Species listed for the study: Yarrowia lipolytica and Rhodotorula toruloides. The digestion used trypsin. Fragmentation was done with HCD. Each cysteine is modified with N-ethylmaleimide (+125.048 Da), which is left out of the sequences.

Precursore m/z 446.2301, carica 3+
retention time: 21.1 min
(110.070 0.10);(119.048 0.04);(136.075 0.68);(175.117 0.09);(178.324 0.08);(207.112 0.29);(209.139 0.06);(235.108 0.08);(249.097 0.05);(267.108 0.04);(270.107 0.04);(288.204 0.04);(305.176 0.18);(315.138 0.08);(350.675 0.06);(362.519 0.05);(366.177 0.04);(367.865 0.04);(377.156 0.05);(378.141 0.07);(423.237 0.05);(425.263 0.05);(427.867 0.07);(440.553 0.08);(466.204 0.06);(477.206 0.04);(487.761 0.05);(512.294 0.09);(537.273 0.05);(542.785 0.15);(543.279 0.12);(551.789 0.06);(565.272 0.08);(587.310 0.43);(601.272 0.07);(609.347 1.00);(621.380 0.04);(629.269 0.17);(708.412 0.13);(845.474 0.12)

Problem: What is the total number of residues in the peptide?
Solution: Length: 11 residues.

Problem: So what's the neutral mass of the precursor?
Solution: Mass (neutral) 1335.668 Da, computed as (m/z − 1.00728) × 3.

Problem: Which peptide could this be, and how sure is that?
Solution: YAQEHVPSHIR
Estimated confidence: 99%

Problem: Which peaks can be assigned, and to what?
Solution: 110.070 [imm(H)] | 136.075 [imm(Y)] | 175.117 [y1] | 207.112 [a2] | 235.108 [b2] | 249.097 [internal-EH-H2O] | 267.108 [internal-EH] | 288.204 [y2] | 305.176 [y5^2] | 315.138 [b5^2] | 366.177 [internal-EHV] | 423.237 [y7^2] | 425.263 [y3] | 440.553 [p-NH3^3] | 466.204 [internal-AQEH] | 487.761 [y8^2] | 512.294 [y4] | 542.785 [y9-H2O^2] | 543.279 [y9-NH3^2] | 551.789 [y9^2] | 587.310 [y10^2] | 601.272 [a5] | 609.347 [y5] | 629.269 [b5] | 708.412 [y6] | 845.474 [y7]

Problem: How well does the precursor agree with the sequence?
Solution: Error +0.1 ppm vs. calculated m/z 446.2301.

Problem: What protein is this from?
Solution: Peroxidase (FGENESH: predicted gene_14.50, A0A0K3CLV3, Rhodotorula toruloides), residues 519 to 529; number of other genes with the same peptide: 3.

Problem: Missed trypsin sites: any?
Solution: No missed sites.